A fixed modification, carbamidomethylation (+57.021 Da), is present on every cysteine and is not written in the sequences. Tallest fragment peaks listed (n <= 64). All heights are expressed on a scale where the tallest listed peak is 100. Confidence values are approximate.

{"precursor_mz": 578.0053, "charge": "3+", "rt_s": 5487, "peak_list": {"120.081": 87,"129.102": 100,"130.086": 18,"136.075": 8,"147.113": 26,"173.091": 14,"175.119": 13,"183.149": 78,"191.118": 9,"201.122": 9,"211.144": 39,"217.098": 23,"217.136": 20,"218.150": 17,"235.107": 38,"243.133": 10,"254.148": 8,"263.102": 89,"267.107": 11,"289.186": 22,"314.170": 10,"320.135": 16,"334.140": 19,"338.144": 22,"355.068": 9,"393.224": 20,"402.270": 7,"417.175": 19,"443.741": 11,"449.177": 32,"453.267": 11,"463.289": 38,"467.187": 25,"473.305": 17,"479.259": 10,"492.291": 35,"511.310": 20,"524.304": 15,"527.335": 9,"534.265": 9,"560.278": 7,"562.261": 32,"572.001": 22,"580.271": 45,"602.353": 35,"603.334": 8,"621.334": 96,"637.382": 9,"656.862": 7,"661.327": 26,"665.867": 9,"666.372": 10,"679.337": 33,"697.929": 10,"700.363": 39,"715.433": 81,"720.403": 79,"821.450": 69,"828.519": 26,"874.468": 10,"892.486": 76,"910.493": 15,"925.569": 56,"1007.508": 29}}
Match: EAHELVKPILEAIAAK
Certainty: almost certain, 99%
Theoretical neutral mass: 1730.9931 Da
Mass error: +0.6 ppm
Matched intensity: 46%
Backbone bonds with an ion: 14 of 15
From protein: 6-phosphogluconate dehydrogenase, decarboxylating (BATR1942_10240, A0ABN3ZBJ5)
Location: 147-162
Taxon: Bacillus atrophaeus
Measured neutral mass: 1730.994 Da
Order not shown by the fragments: E1-A2
Peak annotations: 129.102 -> y1-H2O | 130.086 -> y1-NH3 | 147.113 -> y1 | 173.091 -> a2 | 201.122 -> y2-NH3 | 218.150 -> y2 | 289.186 -> y3 | 314.170 -> int. LEA | 320.135 -> b3-H2O | 338.144 -> b3 | 402.270 -> y4 | 443.741 -> b8-H2O²⁺ | 449.177 -> b4-H2O | 453.267 -> int. PILE | 463.289 -> y9²⁺ | 467.187 -> b4 | 473.305 -> y5 | 479.259 -> int. HELV | 511.310 -> y14³⁺ | 524.304 -> int. PILEA | 527.335 -> y10²⁺ | 562.261 -> b5-H2O | 572.001 -> parent-H2O³⁺ | 580.271 -> b5 | 602.353 -> y6 | 656.862 -> b12-H2O²⁺ | 661.327 -> b6-H2O | 665.867 -> b12²⁺ | 666.372 -> b12²⁺ M+1 | 679.337 -> b6 | 697.929 -> y13²⁺ | 715.433 -> y7 | 828.519 -> y8 | 925.569 -> y9
Further peaks fit a co-eluting peptide: FDATVEVAFR (2+), giving 175.119 -> y1 | 263.102 -> b2 | 334.140 -> b3 | 393.224 -> y3 | 492.291 -> y4 | 621.334 -> y5 | 720.403 -> y6 | 821.450 -> y7 | 892.486 -> y8 | 1007.508 -> y9

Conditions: Sample species: Bacillus atrophaeus ATCC 9372. Spore proteins briefly migrated on SDS-PAGE, excised as a single band, trypsin digested, and analysed by LC-MS/MS on a Q Exactive HF. Conditions of this sample: strain: ATCC 9372; material: spores; extract: SDS-PAGE single band, trypsin digest. enzyme=trypsin. Source instrument: Q Exactive HF.